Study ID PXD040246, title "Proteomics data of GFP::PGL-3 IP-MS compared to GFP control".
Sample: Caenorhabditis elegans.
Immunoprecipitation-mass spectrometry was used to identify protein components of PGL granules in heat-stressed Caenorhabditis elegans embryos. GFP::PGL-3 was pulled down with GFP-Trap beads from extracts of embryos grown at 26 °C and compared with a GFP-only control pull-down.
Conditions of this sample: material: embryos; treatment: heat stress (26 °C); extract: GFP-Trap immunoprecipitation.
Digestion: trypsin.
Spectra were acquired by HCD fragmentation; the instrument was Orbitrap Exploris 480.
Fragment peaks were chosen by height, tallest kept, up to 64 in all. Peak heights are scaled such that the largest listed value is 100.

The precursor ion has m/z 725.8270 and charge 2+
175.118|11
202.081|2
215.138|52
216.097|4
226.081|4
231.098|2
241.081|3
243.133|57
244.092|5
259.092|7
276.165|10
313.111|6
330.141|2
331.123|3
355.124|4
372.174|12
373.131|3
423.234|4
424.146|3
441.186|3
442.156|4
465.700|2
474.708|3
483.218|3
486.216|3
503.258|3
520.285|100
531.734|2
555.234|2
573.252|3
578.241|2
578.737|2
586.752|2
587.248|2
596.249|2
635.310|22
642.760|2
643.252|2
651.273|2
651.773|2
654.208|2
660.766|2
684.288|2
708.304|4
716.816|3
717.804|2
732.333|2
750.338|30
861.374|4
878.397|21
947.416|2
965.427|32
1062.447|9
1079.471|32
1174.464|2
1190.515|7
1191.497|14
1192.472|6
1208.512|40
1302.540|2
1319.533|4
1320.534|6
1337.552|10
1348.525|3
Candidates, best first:
#1 IEENSQDDPFTR [very high, 99%]
Mods: none
Calculated mass: 1449.6372 Da
Taxon: Caenorhabditis elegans
Neutral mass: 1449.639 Da
Assignments: y1 = 175.118; y2 = 276.165; y3 = 423.234; y4 = 520.285; y5 = 635.310; y6 = 750.338; y7 = 878.397; y8 = 965.427; y8(2+) = 483.218; y9 = 1079.471; y10 = 1208.512; y11 = 1337.552; b2 = 243.133; b3 = 372.174; b4 = 486.216; b5 = 573.252; y4-NH3 = 503.258; y6-H2O = 732.333; y7-NH3 = 861.374; y8-H2O = 947.416; y8-NH3(2+) = 474.708; y9-NH3 = 1062.447; y10-NH3(2+) = 596.249; y11-H2O = 1319.533; y11-NH3 = 1320.534; y11-NH3(2+) = 660.766; b5-H2O = 555.234; a2 = 215.138; precursor-H2O(2+) = 716.816; internal NS = 202.081; internal SQ = 216.097; internal EN-H2O = 226.081; internal EE-CO = 231.098; internal EE-H2O = 241.081; internal EN = 244.092; internal EE = 259.092; internal ENS-H2O = 313.111; internal NSQ = 330.141; internal ENS = 331.123; internal EEN-H2O = 355.124; internal EEN = 373.131